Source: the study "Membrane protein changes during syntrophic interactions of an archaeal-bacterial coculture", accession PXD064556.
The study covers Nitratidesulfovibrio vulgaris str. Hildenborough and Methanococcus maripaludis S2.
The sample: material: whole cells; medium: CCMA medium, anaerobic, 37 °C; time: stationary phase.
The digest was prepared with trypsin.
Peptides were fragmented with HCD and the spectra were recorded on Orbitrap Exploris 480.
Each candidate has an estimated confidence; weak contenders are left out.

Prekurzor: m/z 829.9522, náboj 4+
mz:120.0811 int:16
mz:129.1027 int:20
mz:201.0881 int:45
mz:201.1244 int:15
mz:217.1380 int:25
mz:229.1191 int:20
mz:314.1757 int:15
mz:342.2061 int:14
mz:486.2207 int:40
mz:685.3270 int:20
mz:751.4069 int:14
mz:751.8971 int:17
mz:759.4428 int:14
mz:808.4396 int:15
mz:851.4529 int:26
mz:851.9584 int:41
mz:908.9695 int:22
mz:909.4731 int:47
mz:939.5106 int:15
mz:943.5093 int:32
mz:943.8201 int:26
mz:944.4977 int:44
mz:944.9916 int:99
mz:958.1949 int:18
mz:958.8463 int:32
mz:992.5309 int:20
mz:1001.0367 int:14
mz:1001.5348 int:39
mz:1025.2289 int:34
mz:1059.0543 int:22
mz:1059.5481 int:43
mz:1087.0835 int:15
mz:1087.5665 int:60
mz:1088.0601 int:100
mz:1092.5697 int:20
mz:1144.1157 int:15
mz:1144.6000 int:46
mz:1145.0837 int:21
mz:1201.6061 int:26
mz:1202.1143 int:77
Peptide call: MLSLGGLAAGMAHEINNPLAVILQGADTVQRR
Confidence in the match: tentative, 60%
Runners-up: none of these (tentative, 40%)
Observed mass: 3315.780 Da
Marked peaks: 217.1380: a2; 958.1949: y28(3+); 1087.5665: b22(2+); 1088.0601: b22(2+) M+1; 1144.1157: b23(2+)